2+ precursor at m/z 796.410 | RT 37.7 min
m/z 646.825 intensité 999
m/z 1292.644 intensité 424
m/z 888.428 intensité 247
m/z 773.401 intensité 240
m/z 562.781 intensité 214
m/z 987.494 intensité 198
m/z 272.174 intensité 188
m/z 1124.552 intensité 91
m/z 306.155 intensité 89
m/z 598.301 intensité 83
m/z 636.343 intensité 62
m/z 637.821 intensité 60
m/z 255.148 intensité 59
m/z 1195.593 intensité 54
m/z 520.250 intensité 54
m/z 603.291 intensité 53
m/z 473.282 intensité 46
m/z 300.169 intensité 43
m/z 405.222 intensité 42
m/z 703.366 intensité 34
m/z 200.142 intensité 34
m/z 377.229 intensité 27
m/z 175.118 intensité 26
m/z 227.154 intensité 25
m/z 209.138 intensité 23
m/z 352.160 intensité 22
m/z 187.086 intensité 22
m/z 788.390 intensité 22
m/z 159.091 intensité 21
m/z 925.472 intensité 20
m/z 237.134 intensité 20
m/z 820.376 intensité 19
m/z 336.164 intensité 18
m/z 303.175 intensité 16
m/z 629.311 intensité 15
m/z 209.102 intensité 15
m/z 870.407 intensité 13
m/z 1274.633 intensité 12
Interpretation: WIPAHVDHYGLGAR (99%)
Elemental formula: C74H106N22O18
Calculated monoisotopic mass: 1590.8055 Da
Share of listed intensity explained: 91%
Backbone bonds with an ion: 11 of 13
Precursor neutral mass: 1590.805 Da
Termini: one end was not made by the enzyme
Residues whose order the peaks leave open: G10-L11, G12-A13
Interpreted peaks: y1 = 175.12, y3 = 303.18, y5 = 473.28, y6 = 636.34, y7 = 773.40, y8 = 888.43, y9 = 987.49, y10 = 1124.55, y10 2+ = 562.78, y11 = 1195.59, y11 2+ = 598.30, y12 = 1292.64, y12 2+ = 646.83, y13 2+ = 703.37, b2 = 300.17, y12-H2O = 1274.63, y12-H2O 2+ = 637.82, a2 = 272.17, AH internal = 209.10, HV-CO internal = 209.14, HV internal = 237.13, PAH internal = 306.16, HVD internal = 352.16, PAHV internal = 405.22, PAHVD internal = 520.25, immonium W = 159.09

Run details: The analysed material came from Arabidopsis thaliana. Cleavage enzyme: trypsin.